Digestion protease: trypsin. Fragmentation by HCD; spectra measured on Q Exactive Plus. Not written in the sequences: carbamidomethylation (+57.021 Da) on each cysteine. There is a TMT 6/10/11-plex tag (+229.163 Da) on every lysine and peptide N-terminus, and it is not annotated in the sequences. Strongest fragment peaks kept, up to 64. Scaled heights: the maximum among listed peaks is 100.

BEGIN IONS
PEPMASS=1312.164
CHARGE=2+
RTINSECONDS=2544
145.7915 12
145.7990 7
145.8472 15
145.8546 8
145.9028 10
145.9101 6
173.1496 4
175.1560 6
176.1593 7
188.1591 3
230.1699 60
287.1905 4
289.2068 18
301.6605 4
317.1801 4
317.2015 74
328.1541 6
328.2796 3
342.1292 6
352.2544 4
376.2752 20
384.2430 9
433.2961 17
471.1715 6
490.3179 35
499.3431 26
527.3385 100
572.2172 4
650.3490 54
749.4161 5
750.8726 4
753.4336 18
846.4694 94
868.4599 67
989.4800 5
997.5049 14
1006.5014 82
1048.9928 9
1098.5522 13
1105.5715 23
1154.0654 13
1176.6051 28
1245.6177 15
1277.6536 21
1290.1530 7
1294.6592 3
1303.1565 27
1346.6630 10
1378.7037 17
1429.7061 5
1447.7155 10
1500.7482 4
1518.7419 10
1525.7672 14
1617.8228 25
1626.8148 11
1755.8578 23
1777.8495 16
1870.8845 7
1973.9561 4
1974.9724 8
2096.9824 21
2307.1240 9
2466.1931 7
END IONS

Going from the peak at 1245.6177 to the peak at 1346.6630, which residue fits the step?
With a residue mass of 101.0477, threonine (T) matches the gap of 101.0453.

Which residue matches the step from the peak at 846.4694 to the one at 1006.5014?
Observed difference: 160.0320. Matching residue: cysteine (C) with carbamidomethylation. Residue mass: 160.0306.

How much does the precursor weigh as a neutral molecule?
The expression (m/z − 1.00728) × 2 evaluates to 2622.313 Da.

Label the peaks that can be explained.
376.2752	y1
433.2961	y2
490.3179	y3
650.3490	y4
749.4161	y5
846.4694	y6
1006.5014	y7
1105.5715	y8
1176.6051	y9
1277.6536	y10
1378.7037	y11
1525.7672	y12
1626.8148	y13
1755.8578	y14
1870.8845	y15
2096.9824	y17
1048.9928	y17 2+
2307.1240	y19
1154.0654	y19 2+
317.2015	b1
527.3385	b3
753.4336	b5
868.4599	b6
997.5049	b7
1098.5522	b8
1245.6177	b9
1346.6630	b10
1447.7155	b11
1518.7419	b12
1617.8228	b13
1777.8495	b14
1973.9561	b16
989.4800	y7-NH3
1429.7061	b11-H2O
1500.7482	b12-H2O
289.2068	a1
499.3431	a3
1303.1565	p-H2O 2+
342.1292	int PED
471.1715	int PEDE
572.2172	int PEDET
230.1699	cleaved tag
1974.9724	b16 isotope

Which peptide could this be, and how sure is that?
SPLPEDETFTTAVCPVCGGK (confidence 0.99)